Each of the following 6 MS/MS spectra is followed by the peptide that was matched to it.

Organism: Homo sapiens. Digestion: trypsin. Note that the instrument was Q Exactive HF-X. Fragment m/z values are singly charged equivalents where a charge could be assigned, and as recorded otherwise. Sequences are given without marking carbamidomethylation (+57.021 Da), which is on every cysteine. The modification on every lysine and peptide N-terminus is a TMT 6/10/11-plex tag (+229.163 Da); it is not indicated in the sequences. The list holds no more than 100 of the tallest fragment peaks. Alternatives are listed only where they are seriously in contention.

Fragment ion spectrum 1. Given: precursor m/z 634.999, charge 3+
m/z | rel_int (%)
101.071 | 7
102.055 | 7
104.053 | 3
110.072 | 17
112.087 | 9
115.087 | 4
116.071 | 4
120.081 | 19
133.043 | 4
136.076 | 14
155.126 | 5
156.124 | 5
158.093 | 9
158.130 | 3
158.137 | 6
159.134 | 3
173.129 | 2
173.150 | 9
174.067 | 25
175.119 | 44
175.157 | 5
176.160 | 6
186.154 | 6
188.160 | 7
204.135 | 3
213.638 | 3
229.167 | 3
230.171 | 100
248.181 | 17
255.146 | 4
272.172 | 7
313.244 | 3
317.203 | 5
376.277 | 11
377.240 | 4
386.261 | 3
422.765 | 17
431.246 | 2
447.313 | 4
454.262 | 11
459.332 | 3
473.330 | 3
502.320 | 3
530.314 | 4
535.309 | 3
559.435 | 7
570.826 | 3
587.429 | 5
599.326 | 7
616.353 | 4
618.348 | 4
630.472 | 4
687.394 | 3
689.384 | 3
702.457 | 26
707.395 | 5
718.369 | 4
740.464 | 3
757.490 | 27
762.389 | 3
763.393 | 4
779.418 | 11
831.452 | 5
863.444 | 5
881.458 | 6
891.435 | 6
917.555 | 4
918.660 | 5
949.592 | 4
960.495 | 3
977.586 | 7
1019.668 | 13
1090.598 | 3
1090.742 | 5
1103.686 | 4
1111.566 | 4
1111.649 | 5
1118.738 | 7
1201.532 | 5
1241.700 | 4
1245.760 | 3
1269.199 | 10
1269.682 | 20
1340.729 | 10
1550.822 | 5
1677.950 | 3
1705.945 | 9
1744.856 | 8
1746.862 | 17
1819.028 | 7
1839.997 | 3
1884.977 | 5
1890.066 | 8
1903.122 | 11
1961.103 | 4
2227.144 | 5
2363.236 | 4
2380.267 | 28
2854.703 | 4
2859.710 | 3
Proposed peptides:
  FTGTASSIEYSTRPR via the M+1 peak | 0.85
  KDFQYEAMQER | 0.10
More than one peptide fits the precursor and some of the fragments.
Share of listed intensity explained: 34% | Order not shown by the fragments: T2-G3, T4-A5, I8-E9, S11-R13
Annotated peaks under the best match:
- y1 +R, 175.12
- y2 +P, 272.17
- y5 +STR, 616.35
- y6 +Y, 779.42
- y14²⁺, 763.39
- b1 +F, 377.24
- b3 +TG, 535.31
- b5 +TA, 707.40
- b7 +SS, 881.46
- y1-NH3, 158.09
- y2-NH3, 255.15
- y5-NH3, 599.33
- y6-NH3, 762.39
- y7-NH3, 891.44
- b4-H2O, 618.35
- b5-H2O, 689.38
- b7-H2O, 863.44
- imm(E), 102.06
- imm(R-NH3), 112.09
- imm(F), 120.08
- imm(Y), 136.08
- cleaved tag, 230.17

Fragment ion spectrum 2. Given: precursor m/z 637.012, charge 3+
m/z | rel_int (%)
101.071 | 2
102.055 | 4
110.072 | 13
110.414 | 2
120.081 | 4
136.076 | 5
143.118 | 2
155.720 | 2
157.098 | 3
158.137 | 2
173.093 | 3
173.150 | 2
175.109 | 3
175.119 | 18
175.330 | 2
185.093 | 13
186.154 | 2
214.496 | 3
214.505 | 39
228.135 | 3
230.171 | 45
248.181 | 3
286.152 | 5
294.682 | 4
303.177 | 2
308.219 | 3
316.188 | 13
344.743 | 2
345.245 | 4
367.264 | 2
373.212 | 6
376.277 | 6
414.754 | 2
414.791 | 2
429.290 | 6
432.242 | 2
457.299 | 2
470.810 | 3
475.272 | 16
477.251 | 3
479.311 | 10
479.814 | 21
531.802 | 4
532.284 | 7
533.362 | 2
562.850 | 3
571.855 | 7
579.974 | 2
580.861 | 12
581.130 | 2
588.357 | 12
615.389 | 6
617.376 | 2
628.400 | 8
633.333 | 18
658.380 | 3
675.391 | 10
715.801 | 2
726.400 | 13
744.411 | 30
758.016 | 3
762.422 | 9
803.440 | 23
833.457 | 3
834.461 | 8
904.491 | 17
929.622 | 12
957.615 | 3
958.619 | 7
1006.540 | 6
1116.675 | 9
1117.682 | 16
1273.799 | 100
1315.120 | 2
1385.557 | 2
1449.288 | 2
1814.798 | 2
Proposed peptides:
  SASLSSAATTGLTTQQR | 0.99
Share of listed intensity explained: 36% | Protein's organism: Homo sapiens | Order not shown by the fragments: S1-S3, G11-L12, T14-Q15
Annotated peaks:
- y1 +R, 175.12
- y2 +Q, 303.18
- y4 +TQ, 532.28
- y5 +T, 633.33
- y7 +GL, 803.44
- b3 +SAS, 475.27
- b4 +L, 588.36
- b5 +S, 675.39
- b6 +S, 762.42
- b7 +A, 833.46
- b8 +A, 904.49
- y2-NH3, 286.15
- b6-H2O, 744.41
- int(LTT), 316.19
- int(TTGL), 373.21
- imm(Q), 101.07
- cleaved tag, 230.17

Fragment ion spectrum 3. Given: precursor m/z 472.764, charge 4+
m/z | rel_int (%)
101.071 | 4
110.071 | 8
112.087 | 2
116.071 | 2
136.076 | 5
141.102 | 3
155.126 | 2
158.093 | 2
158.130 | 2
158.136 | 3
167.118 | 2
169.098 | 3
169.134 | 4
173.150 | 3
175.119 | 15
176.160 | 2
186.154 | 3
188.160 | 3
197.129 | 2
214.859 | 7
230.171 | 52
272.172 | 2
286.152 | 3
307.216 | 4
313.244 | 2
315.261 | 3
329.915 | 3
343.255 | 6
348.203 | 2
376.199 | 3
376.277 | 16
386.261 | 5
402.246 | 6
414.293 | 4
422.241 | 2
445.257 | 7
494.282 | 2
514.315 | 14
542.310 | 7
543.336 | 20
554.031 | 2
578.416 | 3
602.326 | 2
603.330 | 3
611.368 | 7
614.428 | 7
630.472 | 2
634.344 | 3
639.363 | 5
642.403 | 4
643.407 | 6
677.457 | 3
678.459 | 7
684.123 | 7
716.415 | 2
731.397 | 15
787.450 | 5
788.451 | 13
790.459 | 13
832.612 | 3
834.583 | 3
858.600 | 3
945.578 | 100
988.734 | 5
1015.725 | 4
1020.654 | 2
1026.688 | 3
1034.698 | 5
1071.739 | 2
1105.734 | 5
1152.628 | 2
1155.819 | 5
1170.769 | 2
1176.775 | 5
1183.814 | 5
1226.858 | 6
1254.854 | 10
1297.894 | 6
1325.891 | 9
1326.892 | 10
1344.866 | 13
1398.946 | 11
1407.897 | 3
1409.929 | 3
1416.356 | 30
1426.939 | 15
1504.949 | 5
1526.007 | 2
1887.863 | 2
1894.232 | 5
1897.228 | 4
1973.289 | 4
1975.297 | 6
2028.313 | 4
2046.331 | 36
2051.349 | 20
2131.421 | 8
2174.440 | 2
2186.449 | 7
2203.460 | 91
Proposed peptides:
  ALEEAVATGTLNLSNR | 0.90
Share of listed intensity explained: 13% | Protein's organism: Homo sapiens | Order not shown by the fragments: A1-L2, E4-T10, N12-L13, S14-N15
Annotated peaks:
- y1 +R, 175.12
- y3 +SN, 376.20
- y5 +NL, 603.33
- y6 +L, 716.42
- b2 +AL, 414.29
- b3 +E, 543.34
- y1-NH3, 158.09
- imm(R-NH3), 112.09
- cleaved tag, 230.17

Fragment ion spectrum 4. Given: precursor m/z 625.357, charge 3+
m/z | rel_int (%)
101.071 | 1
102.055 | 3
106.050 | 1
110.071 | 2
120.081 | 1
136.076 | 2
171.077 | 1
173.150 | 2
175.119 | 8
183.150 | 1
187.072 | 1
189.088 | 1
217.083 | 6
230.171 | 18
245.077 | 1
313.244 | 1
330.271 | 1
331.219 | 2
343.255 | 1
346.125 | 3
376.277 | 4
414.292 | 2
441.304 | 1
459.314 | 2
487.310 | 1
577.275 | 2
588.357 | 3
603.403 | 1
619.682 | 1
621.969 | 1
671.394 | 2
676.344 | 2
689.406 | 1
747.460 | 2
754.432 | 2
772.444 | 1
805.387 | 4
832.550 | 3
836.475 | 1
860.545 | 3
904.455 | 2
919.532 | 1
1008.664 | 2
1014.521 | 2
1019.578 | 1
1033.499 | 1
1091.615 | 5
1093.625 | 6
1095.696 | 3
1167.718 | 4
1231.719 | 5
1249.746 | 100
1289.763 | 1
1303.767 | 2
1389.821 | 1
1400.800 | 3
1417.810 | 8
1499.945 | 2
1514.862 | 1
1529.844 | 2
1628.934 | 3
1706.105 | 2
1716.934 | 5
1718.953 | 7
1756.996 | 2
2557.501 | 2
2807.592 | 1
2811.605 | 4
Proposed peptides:
  CKIPNTVEEAVR | 0.90
Share of listed intensity explained: 16% | Protein's organism: Homo sapiens | Order not shown by the fragments: C1-K2, P4-E8, A10-V11
Annotated peaks:
- y1 +R, 175.12
- y9, 1014.52
- b2 +CK, 747.46
- b3 +I, 860.55
- b8, 1400.80
- b9 +E, 1529.84
- a3, 832.55
- precursor-NH3³⁺, 619.68
- imm(E), 102.06
- cleaved tag, 230.17

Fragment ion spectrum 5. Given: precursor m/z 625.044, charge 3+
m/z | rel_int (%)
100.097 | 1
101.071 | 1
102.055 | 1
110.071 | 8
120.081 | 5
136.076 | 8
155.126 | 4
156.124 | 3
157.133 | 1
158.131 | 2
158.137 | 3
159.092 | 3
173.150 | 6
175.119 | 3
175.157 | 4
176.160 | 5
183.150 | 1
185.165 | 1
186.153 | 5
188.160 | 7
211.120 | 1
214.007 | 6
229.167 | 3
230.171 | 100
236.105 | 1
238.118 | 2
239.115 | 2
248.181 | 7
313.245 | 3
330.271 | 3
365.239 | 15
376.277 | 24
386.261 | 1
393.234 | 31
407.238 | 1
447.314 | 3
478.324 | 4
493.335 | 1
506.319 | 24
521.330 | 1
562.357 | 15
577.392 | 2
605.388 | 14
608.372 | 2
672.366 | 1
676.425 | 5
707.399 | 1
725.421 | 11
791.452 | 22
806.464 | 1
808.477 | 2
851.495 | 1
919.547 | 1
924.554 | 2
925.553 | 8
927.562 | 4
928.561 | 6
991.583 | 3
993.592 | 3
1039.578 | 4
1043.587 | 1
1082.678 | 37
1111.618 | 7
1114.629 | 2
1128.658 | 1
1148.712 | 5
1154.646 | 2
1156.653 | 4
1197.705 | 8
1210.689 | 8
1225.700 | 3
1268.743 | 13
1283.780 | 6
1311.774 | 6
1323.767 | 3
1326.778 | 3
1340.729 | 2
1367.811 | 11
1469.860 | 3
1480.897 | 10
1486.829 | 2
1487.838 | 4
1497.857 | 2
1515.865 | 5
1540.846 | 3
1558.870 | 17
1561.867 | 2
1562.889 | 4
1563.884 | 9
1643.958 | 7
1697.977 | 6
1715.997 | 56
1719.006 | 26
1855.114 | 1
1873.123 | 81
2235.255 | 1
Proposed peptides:
  YLVADKYWK | 0.99
Share of listed intensity explained: 59% | Protein's organism: Homo sapiens | Order not shown by the fragments: none
Annotated peaks:
- y1 +K, 376.28
- y2 +W, 562.36
- y3 +Y, 725.42
- y4 +K, 1082.68
- y5 +D, 1197.71
- y6 +A, 1268.74
- y7 +V, 1367.81
- y8 +L, 1480.90
- b1 +Y, 393.23
- b2 +L, 506.32
- b3 +V, 605.39
- b4 +A, 676.43
- b5 +D, 791.45
- b6 +K, 1148.71
- b7 +Y, 1311.77
- b8 +W, 1497.86
- a1, 365.24
- a2, 478.32
- a3, 577.39
- a7, 1283.78
- a8, 1469.86
- precursor, 1873.12
- int(ADKY), 707.40
- imm(Y), 136.08
- imm(W), 159.09
- cleaved tag, 230.17

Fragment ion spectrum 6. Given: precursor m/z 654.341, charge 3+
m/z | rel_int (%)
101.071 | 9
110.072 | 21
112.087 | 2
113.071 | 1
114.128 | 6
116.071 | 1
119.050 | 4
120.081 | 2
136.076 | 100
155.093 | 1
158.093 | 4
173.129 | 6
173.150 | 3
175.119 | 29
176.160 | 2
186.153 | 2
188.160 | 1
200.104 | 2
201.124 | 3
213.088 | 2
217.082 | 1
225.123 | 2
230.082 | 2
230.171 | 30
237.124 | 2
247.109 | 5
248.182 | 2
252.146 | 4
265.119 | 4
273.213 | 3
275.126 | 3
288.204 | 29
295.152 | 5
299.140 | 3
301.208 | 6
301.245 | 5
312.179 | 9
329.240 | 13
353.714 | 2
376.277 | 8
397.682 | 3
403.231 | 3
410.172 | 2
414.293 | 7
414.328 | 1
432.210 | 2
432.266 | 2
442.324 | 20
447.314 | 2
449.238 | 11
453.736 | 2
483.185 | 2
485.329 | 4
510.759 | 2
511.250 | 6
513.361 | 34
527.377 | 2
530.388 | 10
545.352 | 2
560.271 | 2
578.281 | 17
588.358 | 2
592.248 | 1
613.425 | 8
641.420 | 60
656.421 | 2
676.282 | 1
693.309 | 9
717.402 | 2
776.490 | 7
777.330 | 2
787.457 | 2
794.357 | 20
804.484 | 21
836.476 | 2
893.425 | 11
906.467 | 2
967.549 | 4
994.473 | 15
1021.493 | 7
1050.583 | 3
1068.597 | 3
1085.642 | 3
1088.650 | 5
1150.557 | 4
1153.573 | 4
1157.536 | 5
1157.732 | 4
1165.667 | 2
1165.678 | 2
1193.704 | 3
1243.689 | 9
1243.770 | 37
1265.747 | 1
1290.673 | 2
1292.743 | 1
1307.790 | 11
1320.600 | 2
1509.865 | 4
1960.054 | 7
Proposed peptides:
  VLAQYYTVTDEHHR | 0.99
Share of listed intensity explained: 68% | Protein's organism: Homo sapiens | Order not shown by the fragments: none
Annotated peaks:
- y1 +R, 175.12
- y2 +H, 312.18
- y3 +H, 449.24
- y3²⁺, 225.12
- y4 +E, 578.28
- y5 +D, 693.31
- y6 +T, 794.36
- y6²⁺, 397.68
- y7 +V, 893.43
- y8 +T, 994.47
- y9 +Y, 1157.54
- y10 +Y, 1320.60
- b1 +V, 329.24
- b2 +L, 442.32
- b3 +A, 513.36
- b4 +Q, 641.42
- b5 +Y, 804.48
- b6 +Y, 967.55
- b7 +T, 1068.60
- y1-NH3, 158.09
- y2-NH3, 295.15
- y3-NH3, 432.21
- y4-H2O, 560.27
- y5-NH3, 676.28
- y6-NH3, 777.33
- b5-NH3, 787.46
- b7-H2O, 1050.58
- a1, 301.25
- a2, 414.33
- a4, 613.43
- a5, 776.49
- int(TV-CO), 173.13
- int(AQ), 200.10
- int(TV), 201.12
- int(TD), 217.08
- int(YT-CO), 237.12
- int(YT-H2O), 247.11
- int(YT), 265.12
- int(HH), 275.13
- int(TDEH), 483.19
- imm(Q), 101.07
- imm(H), 110.07
- imm(R-NH3), 112.09
- imm(Y), 136.08
- cleaved tag, 230.17